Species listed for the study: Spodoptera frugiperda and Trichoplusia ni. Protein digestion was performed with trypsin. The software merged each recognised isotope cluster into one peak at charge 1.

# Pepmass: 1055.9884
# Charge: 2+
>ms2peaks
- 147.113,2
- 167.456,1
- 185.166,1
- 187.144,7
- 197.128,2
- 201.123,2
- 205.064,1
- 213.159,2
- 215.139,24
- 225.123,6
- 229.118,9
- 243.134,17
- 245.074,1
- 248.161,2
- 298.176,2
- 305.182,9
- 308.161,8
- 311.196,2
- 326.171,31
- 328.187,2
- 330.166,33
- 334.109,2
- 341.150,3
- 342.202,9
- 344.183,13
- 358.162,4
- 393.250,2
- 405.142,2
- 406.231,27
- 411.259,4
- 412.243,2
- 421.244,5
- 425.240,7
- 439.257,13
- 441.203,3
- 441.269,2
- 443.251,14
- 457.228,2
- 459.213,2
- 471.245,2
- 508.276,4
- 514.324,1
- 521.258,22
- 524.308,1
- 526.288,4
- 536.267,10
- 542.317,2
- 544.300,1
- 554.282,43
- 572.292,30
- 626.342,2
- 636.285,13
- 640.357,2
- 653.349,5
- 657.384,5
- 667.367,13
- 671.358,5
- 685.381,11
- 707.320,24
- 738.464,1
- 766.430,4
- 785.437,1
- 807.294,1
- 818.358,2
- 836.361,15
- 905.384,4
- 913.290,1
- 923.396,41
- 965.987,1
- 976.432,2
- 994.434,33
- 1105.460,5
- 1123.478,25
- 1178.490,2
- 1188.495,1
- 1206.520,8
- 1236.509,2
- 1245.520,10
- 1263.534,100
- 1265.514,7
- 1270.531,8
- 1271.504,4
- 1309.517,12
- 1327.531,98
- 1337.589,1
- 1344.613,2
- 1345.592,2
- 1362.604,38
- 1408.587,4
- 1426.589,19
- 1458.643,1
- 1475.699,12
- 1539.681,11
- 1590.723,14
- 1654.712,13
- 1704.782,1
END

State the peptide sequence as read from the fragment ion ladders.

The precursor sits at m/z 1055.9884 with charge 2+, so the neutral mass is 2109.962 Da.

y ladder, read from the C-terminal end, beginning with water plus a proton (19.018):
y1 147.113: +128.095 = K
y2 248.161: +101.048 = T
y3 305.182: +57.021 = G
y4 406.231: +101.049 = T
y5 521.258: +115.027 = D
y6 636.285: +115.027 = D
y7 707.320: +71.035 = A
y8 836.361: +129.041 = E
y9 923.396: +87.035 = S
y10 994.434: +71.038 = A
y11 1123.478: +129.044 = E
y13 1327.531: +204.053 = a gap that could be G + M(+15.99)
y14 1426.589: +99.058 = V
y15 1539.681: +113.092 = L/I
y16 1654.712: +115.031 = D
MH+ exceeds the last y ion by 456.26, corresponding to residues not identified by this step

Starting from a proton (1.007), the b series reads from the N-terminus:
b2 243.134: +242.127 = a gap that could be E + L/I, or K + N
b3 344.183: +101.049 = T
b5 572.292: +228.109 = a gap that could be D + L/I, or E + V, or M + P
b6 685.381: +113.089 = L/I
b(n) 1475.699: +790.318 = residues not identified by this step
b(n) 1590.723: +115.024 = D

Between the cleavages of b 344.183 and y 1654.712, by the precursor mass: 113.08 = L/I

Combined: {242.127}TLDLV{204.053}EASEADDTGTK. These steps give only the mass of each gap. Each L may be isoleucine.

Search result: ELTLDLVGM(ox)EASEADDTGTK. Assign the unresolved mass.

Gap 242.127 -> EL (242.127)
Gap 204.053 -> GM(ox) (204.057)
Calculated mass 2109.962 Da; observed 2109.962 Da.

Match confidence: very high
Peak labels:
147.113 y1
248.161 y2
305.182 y3
406.231 y4
521.258 y5
636.285 y6
707.320 y7
836.361 y8
923.396 y9
994.434 y10
1123.478 y11
1327.531 y13
1426.589 y14
1539.681 y15
1654.712 y16
243.134 b2
344.183 b3
572.292 b5
685.381 b6
1475.699 b14
1590.723 b15
818.358 y8-H2O
905.384 y9-H2O
976.432 y10-H2O
1105.460 y11-H2O
1206.520 y12-CH4SO
1263.534 y13-CH4SO
1309.517 y13-H2O
1362.604 y14-CH4SO
1408.587 y14-H2O
225.123 b2-H2O
326.171 b3-H2O
439.257 b4-H2O
554.282 b5-H2O
667.367 b6-H2O
766.430 b7-H2O
215.139 a2
544.300 a5
657.384 a6
185.166 internal LV-CO
201.123 internal LD-CO
205.064 internal GM(ox)
213.159 internal LV
229.118 internal LD
328.187 internal DLV
330.166 internal TLD
334.109 internal GM(ox)E
342.202 internal LDL
405.142 internal GM(ox)EA
441.269 internal LDLV
443.251 internal LTLD